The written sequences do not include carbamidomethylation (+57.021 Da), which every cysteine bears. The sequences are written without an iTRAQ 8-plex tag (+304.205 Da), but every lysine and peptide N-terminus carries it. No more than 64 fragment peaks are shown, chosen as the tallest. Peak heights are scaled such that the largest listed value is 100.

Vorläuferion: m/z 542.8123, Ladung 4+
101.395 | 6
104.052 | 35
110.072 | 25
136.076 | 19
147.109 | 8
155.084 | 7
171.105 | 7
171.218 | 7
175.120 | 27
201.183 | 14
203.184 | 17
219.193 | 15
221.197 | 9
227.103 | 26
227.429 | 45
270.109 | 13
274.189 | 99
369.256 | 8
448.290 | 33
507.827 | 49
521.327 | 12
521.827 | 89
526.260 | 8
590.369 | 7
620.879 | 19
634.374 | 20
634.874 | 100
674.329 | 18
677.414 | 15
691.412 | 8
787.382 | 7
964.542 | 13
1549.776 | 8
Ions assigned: 175.120 is y1 +R | 274.189 is y2 +V | 674.329 is y6 | 369.256 is b1(2+) +K | 448.290 is b3(2+) +TG | 521.827 is b4(2+) +F | 634.874 is b6(2+) +PE | 691.412 is b7(2+) +I | 526.260 is y5-NH3 | 227.103 is internal-PE | 270.109 is internal-PGD | 104.052 is imm. M
ID: KTGFPEIIMPGDVR (confident)
Formula: C84[13C]14H162N24[15N]2O26S; Precursor error: -3.9 ppm; Matched intensity: 59%; Bond coverage: 8 of 13; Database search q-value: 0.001; Neutral mass: 2167.220 Da

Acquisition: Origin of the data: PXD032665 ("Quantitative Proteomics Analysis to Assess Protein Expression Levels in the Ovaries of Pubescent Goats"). Organism: Capra hircus. Experimental condition: strain: Anhui white goat; material: ovary; itraq mix: prepubertal and pubertal ovaries. Protein digestion was performed with trypsin. The experiment used Q Exactive HF as its mass spectrometer.